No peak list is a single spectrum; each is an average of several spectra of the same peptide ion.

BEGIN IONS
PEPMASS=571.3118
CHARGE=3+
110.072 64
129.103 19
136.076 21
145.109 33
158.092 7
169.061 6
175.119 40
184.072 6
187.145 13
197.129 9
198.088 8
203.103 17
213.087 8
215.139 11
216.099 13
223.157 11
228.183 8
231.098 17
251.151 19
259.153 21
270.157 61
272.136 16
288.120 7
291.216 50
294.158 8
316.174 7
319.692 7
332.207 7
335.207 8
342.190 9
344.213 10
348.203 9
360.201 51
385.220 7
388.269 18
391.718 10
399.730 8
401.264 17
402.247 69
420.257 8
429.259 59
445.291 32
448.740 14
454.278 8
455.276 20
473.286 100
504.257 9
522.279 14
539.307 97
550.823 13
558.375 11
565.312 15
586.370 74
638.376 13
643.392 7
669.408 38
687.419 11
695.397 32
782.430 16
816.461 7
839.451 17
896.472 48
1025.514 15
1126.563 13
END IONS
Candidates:
1. (+144.10)-NTLITEGGSGVHLNR - 0.99
Formula: C69[13C]3H122N23[15N]O24
Matched intensity: 79%
Order not shown by the fragments: L13-N14
Peak identities: 110.072 = immonium H, 145.109 = whole tag, 158.092 = y1-17, 175.119 = y1, 187.145 = internal TL-28, 197.129 = internal TL-18, 203.103 = internal TE-28, 213.087 = internal TE-18, 215.139 = internal TL, 223.157 = internal HL-28, 231.098 = internal TE, 251.151 = internal HL, 259.153 = b1, 270.157 = y4(2+), 272.136 = y2-17, 288.120 = internal TEG, 294.158 = internal GVH, 319.692 = y5(2+), 332.207 = a2, 342.190 = b2-18, 348.203 = y6(2+), 360.201 = b2, 385.220 = y3-17, 391.718 = y7(2+), 402.247 = y3, 445.291 = a3, 448.740 = y9(2+), 455.276 = b3-18, 473.286 = b3, 504.257 = y10-18(2+), 522.279 = y4-17, 539.307 = y4, 558.375 = a4, 565.312 = parent-18(3+), 586.370 = b4, 638.376 = y5, 669.408 = b5-18, 687.419 = b5, 695.397 = y6, 782.430 = y7, 816.461 = b6, 839.451 = y8, 896.472 = y9, 1025.514 = y10, 1126.563 = y11

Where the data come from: The origin of the sample is Plasmodium falciparum. Fragmentation technique: HCD.